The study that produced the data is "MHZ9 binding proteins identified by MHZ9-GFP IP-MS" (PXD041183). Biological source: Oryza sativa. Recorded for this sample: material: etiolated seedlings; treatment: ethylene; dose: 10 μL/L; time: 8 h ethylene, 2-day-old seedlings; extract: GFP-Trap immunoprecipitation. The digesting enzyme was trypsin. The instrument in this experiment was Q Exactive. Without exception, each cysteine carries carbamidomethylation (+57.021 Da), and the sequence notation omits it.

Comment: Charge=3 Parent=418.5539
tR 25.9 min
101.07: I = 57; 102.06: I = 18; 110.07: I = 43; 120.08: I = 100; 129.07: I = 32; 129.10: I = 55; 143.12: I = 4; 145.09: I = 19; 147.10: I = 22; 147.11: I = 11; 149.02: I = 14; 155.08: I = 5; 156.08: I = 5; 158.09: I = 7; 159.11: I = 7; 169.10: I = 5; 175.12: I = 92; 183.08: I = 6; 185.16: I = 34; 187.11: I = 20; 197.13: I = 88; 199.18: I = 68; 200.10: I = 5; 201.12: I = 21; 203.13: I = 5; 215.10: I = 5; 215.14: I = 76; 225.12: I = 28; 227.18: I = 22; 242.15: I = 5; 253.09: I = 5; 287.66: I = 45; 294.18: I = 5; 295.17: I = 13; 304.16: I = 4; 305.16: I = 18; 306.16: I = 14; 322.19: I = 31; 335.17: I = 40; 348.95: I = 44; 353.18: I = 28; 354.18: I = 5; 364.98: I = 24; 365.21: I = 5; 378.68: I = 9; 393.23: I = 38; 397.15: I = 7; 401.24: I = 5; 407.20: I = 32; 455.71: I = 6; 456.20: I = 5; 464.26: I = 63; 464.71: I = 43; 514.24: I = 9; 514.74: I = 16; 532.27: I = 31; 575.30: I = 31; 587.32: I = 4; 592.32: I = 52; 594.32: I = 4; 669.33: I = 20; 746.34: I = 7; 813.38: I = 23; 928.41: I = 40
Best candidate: ILVDGSHDIER
P(correct): 99%
Precursor mass error: -1.0 ppm
Intensity explained: 32%
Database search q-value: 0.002
Species: Oryza sativa
Cleavage: one end was not made by the enzyme
Order taken from the database: D8-I9
Fragment ions:
ion	m/z
y1+	175.12
y2+	304.16
y4+	532.27
y5+	669.33
y5++	335.17
y6++	378.68
y7+	813.38
y7++	407.20
y8+	928.41
y8++	464.71
y9++	514.24
b2+	227.18
y1-NH3+	158.09
y8-H2O++	455.71
y8-NH3++	456.20
a2+	199.18
internal-DGSH	397.15
immonium E	102.06
immonium H	110.07